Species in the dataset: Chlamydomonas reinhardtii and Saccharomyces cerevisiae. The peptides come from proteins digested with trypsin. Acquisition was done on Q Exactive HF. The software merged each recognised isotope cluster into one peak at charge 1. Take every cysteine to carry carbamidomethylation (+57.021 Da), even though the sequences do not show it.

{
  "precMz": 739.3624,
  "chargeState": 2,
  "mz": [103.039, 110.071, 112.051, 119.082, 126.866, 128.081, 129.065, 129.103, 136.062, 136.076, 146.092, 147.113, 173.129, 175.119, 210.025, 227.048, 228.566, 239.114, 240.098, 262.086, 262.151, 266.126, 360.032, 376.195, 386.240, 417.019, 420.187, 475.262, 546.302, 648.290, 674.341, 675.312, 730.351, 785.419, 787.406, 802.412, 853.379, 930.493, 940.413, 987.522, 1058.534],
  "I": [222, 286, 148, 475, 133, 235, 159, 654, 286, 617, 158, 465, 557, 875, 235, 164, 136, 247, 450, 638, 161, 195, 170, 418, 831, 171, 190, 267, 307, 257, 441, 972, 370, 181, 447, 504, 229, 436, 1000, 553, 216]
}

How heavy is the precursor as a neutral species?
Mass (neutral) 1476.710 Da, computed as (m/z − 1.00728) × 2.

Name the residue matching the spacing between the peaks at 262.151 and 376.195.
The match is asparagine (N): gap 114.044, residue mass 114.043.

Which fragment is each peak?
136.076 [imm. Y] | 175.119 [y1] | 239.114 [b2-H2O] | 240.098 [b2-NH3] | 262.151 [y2] | 376.195 [y3] | 420.187 [b3] | 475.262 [y4] | 546.302 [y5] | 730.351 [precursor-H2O 2+] | 802.412 [y7] | 1058.534 [y9]

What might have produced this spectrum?
QQYQQQQAVNSR
Match probability: 99%

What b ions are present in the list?
b3.

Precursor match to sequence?
Theoretical m/z = 739.3608, thus error = +2.2 ppm.

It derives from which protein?
Kinesin-like protein CIN8 (CIN8, P27895, Saccharomyces cerevisiae), residues 268 to 279.

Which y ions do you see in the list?
y1, y2, y3, y4, y5, y7 and y9.